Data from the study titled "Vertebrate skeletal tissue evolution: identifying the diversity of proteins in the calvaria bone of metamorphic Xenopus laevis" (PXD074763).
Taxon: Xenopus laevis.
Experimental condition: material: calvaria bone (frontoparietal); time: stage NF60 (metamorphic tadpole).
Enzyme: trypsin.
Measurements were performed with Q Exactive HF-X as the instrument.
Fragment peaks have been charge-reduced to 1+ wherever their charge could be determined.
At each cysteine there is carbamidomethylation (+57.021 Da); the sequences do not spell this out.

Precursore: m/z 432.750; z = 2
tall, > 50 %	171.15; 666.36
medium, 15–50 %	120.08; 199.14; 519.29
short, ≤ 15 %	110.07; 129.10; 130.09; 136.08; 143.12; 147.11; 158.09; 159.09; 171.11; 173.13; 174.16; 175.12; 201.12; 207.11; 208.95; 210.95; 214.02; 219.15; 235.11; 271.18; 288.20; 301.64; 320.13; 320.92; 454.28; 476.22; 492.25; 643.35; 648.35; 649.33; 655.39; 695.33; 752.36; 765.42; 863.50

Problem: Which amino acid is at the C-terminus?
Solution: Residue: arginine (R).

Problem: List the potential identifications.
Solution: VVFSGSLR
P(correct): 99%
Also possible: -

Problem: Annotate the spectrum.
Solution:
y6 666.36
a2 171.15
y5 519.29
F immonium 120.08
b2 199.14
y1 175.12
y7 765.42
y2 288.20
y6-NH3 649.33
y6-H2O 648.35
internal SL-CO 173.13
internal FS-CO 207.11
y1-NH3 158.09
internal FS 235.11
y2-NH3 271.18
internal SL 201.12

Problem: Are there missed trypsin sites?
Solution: No.

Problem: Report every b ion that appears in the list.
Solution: b2.

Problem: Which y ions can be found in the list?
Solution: y1, y2, y5, y6 and y7.